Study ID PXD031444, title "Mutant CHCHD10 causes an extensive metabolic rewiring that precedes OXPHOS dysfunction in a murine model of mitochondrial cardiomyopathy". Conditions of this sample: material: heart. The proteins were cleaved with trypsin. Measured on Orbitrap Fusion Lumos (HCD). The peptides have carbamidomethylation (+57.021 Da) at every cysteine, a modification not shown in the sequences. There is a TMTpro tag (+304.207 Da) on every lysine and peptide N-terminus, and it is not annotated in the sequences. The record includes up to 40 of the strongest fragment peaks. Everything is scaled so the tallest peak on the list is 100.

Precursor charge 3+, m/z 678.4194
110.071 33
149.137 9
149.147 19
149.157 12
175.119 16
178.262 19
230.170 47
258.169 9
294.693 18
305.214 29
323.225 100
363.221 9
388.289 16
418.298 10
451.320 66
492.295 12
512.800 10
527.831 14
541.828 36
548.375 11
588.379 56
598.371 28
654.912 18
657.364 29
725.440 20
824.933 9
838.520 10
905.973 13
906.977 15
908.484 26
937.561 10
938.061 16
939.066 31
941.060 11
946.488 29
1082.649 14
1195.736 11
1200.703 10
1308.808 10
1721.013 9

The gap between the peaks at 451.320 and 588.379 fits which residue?
The separation is 137.059, consistent with histidine (H) at residue mass 137.059.

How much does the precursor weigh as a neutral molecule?
2032.236 Da, where the mass equals 3 times (m/z − 1.00728).

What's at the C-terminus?
It is lysine (K).

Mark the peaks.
{"451.320": "y(1)", "588.379": "y(2)", "294.693": "y(2)^2+", "725.440": "y(3)", "363.221": "y(3)^2+", "838.520": "y(4)", "1082.649": "b(6)", "541.828": "b(6)^2+", "598.371": "b(7)^2+", "1308.808": "b(8)", "654.912": "b(8)^2+", "110.071": "H immonium", "305.214": "intact tag"}

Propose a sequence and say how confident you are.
{"EIELHRLLHHK": "very likely"}

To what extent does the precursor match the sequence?
Error +8.5 ppm vs. calculated m/z 678.4136.

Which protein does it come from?
Serine/threonine-protein kinase PLK2 (Plk2, P53351), residues 127 to 137.

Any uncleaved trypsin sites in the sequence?
No cut occurred after R6, so the count is 1.

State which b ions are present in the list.
b6, b7 and b8.